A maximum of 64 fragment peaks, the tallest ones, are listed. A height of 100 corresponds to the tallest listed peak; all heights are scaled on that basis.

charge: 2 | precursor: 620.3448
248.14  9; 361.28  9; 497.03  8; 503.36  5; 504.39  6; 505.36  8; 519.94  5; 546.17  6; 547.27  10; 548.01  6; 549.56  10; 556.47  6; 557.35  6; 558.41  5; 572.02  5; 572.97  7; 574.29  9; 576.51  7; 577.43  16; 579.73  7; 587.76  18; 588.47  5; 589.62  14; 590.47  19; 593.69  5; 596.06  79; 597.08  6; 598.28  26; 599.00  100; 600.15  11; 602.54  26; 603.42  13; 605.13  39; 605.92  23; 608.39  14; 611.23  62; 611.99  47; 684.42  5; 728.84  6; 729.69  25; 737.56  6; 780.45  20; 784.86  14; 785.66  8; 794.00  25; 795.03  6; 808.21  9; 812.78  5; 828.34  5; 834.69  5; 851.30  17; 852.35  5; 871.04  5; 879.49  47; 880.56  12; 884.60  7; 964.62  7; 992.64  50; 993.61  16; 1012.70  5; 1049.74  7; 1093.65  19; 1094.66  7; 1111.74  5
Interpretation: [+43.0058]-VGRFGGYVLTK (confidence 0.65)
Neutral mass: 1238.675 Da
What each peak is:
248.14  9 (y2); 361.28  9 (y3); 497.03  8 (b9^2+); 503.36  5 (b4); 504.39  6 (?); 505.36  8 (?); 519.94  5 (?); 546.17  6 (?); 547.27  10 (?); 548.01  6 (?); 549.56  10 (y10^2+); 556.47  6 (?); 557.35  6 (?); 558.41  5 (?); 572.02  5 (?); 572.97  7 (?); 574.29  9 (?); 576.51  7 (?); 577.43  16 (?); 579.73  7 (?); 587.76  18 (?); 588.47  5 (?); 589.62  14 (?); 590.47  19 (?); 593.69  5 (?); 596.06  79 (?); 597.08  6 (?); 598.28  26 (?); 599.00  100 (?); 600.15  11 (?); 602.54  26 (?); 603.42  13 (?); 605.13  39 (?); 605.92  23 (?); 608.39  14 (?); 611.23  62 (prec-H2O^2+); 611.99  47 (?); 684.42  5 (?); 728.84  6 (?); 729.69  25 (?); 737.56  6 (y7); 780.45  20 (b7); 784.86  14 (?); 785.66  8 (?); 794.00  25 (?); 795.03  6 (?); 808.21  9 (?); 812.78  5 (?); 828.34  5 (?); 834.69  5 (?); 851.30  17 (?); 852.35  5 (?); 871.04  5 (?); 879.49  47 (b8); 880.56  12 (b8 isotope); 884.60  7 (y8); 964.62  7 (a9); 992.64  50 (b9); 993.61  16 (b9 isotope); 1012.70  5 (?); 1049.74  7 (?); 1093.65  19 (b10); 1094.66  7 (b10 isotope); 1111.74  5 (?)

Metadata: The origin of the sample is Bacillus subtilis subsp. subtilis str. 168. The sample: strain: 168 trp+; material: cells; extract: Lys-C digest; method: LTQ Orbitrap Elite, CID. Ion dissociation was performed by CID. MS2 resolution: low (0.5 m/z tolerance).